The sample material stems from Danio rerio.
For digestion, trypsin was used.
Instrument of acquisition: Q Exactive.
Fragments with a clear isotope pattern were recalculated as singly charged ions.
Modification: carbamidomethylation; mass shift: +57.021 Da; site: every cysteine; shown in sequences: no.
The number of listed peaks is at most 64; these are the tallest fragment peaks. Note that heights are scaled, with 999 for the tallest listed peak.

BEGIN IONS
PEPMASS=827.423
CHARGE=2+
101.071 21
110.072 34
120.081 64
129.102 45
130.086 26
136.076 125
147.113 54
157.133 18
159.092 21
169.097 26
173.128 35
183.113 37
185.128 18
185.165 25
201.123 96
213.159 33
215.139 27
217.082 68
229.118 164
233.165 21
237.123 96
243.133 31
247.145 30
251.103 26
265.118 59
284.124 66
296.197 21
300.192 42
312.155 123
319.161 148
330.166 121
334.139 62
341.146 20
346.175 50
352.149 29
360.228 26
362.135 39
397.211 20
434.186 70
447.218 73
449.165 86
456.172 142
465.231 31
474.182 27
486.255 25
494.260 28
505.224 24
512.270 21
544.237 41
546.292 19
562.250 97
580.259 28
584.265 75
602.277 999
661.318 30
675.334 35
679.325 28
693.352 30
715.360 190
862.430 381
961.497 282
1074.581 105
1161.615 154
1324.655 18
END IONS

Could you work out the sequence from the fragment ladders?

Precursor m/z = 827.423, charge = 2+, neutral mass = 1652.831 Da.

Stepping through the y ions from the C-terminus, beginning from water plus a proton (19.018):
y1 147.113: +128.095 = K
y3 319.161: +172.048 = a gap, perhaps D + G
y4 434.186: +115.025 = D
y5 505.224: +71.038 = A
y6 602.277: +97.053 = P
y7 715.360: +113.083 = L/I
y8 862.430: +147.070 = F
y9 961.497: +99.067 = V
y10 1074.581: +113.084 = L/I
y11 1161.615: +87.034 = S
Remaining mass between the last y ion and MH+: 492.22 = residues left unassigned

The b series goes from the N-terminus, and its starting value is a proton (1.007):
b2 229.118: +228.111 = a gap, perhaps D + L/I, or E + V, or M + P
b3 330.166: +101.048 = T
b5 580.259: +250.093 = a gap, perhaps S + Y

Given the precursor mass, the b ion at 330.166 and the y ion at 1161.615 break bonds that are 163.07 apart: Y

Putting the steps together: {228.111}TYSLVFLPAD{172.048}K. This is not a full sequence. L is written for L/I.

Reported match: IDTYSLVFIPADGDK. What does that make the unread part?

228.111 = ID (calculated 228.111)
172.048 = GD (calculated 172.048)
Peptide mass: 1652.830 Da (calculated).

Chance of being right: 99%
Assignments: 147.113 is y1+, 319.161 is y3+, 434.186 is y4+, 505.224 is y5+, 602.277 is y6+, 715.360 is y7+, 862.430 is y8+, 961.497 is y9+, 1074.581 is y10+, 1161.615 is y11+, 229.118 is b2+, 330.166 is b3+, 580.259 is b5+, 129.102 is y1-H2O+, 130.086 is y1-NH3+, 584.265 is y6-H2O+, 312.155 is b3-H2O+, 562.250 is b5-H2O+, 675.334 is b6-H2O+, 201.123 is a2+, 169.097 is int(PA), 185.165 is int(LV-CO), 213.159 is int(LV), 217.082 is int(DT), 237.123 is int(TY-CO), 247.145 is int(VF), 251.103 is int(YS), 265.118 is int(TY), 284.124 is int(PAD), 300.192 is int(SLV), 334.139 is int(TYS-H2O), 341.146 is int(PADG), 352.149 is int(TYS), 360.228 is int(LVF), 456.172 is int(PADGD), 465.231 is int(TYSL), 120.081 is imm F, 136.076 is imm Y